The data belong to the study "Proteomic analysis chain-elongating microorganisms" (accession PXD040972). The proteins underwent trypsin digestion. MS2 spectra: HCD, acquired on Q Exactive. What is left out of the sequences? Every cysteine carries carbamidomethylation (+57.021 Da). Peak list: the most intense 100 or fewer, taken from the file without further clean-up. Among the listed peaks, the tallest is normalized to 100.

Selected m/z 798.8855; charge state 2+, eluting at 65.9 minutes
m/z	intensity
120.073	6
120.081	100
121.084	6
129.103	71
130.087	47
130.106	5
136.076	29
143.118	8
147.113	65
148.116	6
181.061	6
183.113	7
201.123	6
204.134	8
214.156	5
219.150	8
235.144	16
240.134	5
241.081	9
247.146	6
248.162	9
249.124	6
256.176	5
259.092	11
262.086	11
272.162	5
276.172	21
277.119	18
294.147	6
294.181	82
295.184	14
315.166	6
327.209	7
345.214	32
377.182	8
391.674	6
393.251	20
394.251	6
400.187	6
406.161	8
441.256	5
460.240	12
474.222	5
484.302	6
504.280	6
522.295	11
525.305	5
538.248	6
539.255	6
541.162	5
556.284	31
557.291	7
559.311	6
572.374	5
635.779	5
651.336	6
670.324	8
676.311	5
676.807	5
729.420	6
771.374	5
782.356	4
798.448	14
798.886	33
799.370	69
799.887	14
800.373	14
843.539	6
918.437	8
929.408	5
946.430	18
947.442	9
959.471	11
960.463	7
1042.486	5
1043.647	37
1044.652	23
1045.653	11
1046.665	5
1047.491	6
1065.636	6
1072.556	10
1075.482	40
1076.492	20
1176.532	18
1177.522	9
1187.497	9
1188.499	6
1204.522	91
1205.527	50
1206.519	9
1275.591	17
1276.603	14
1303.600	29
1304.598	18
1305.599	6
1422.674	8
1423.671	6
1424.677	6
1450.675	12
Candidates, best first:
1. RVANDNEFEEVFK - confident, 99%
Mods: none
Elemental formula: C70H105N19O24
Calculated mass: 1595.7580 Da
Precursor error: -1.0 ppm
Explained intensity: 68%
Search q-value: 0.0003
Neutral mass: 1595.756 Da
Annotation: 120.081: immonium F | 1204.522: b10 | 294.181: y2 | 129.103: y1-H2O | 147.113: y1 | 1205.527: b10 iso1 | 130.087: y1-NH3 | 1075.482: b9 | 798.886: p 2+ | 556.284: b5 | 1303.600: b11 | 276.172: y2-H2O | 1076.492: b9 iso1 | 393.251: y3 | 277.119: EF internal | 946.430: b8 | 1176.532: a10 | 1304.598: b11 iso1 | 1275.591: a11 | 1276.603: a11 iso1 | 295.184: y2 iso1 | 1450.675: b12 | 522.295: y4 | 259.092: EE internal | 1187.497: b10-NH3 | 947.442: b8 iso1 | 241.081: EE-H2O internal | 406.161: EFE internal | 918.437: a8 | 219.150: VF-CO internal | 1422.674: y12-H2O | 670.324: b6 | 557.291: b5 iso1 | 327.209: b3 | 1423.671: y12-H2O iso1 | 539.255: b5-NH3 | 121.084: immonium F iso1 | 247.146: VF internal | 1188.499: b10-NH3 iso1 | 538.248: b9 2+ | 400.187: b7 2+ | 1047.491: a9 | 391.674: b7-NH3 2+ | 249.124: EF-CO internal | 504.280: y4-H2O | 1305.599: b11 iso2 | 148.116: y1 iso1 | 394.251: y3 iso1 | 651.336: y5 | 1424.677: y12-H2O iso2 | 441.256: b4 | 130.106: y1-H2O iso1 | 929.408: b8-NH3 | 256.176: b2 | 635.779: y10 2+